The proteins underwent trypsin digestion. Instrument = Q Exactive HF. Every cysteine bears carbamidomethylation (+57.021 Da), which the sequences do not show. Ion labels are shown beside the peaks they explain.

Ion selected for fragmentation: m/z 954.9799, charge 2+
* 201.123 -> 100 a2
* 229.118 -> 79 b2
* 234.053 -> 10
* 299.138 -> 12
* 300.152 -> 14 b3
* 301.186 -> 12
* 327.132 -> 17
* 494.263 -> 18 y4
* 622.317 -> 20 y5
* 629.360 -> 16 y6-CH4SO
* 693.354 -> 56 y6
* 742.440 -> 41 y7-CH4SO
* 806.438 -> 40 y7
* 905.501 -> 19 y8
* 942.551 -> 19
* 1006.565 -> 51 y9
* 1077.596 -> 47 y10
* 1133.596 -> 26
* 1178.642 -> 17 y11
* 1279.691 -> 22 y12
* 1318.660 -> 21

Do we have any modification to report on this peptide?
Affirmative: oxidation on M17.

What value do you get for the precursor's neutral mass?
It comes to 1907.945 Da, via (m/z − 1.00728) × 2.

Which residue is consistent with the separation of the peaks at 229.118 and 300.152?
Subtraction gives 71.034, which matches the residue mass of alanine (A) (71.037).

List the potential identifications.
DIAGDGTTTATVLAQSM[+15.9949]IK (very high, 99%)

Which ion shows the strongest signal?
At m/z 201.123 the ion is a2, which denotes the first 2 residues (DI), charge 1+, minus CO.

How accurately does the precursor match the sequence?
The calculated m/z is 954.9828, so the error is -3.0 ppm.

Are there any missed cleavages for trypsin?
Count: 0.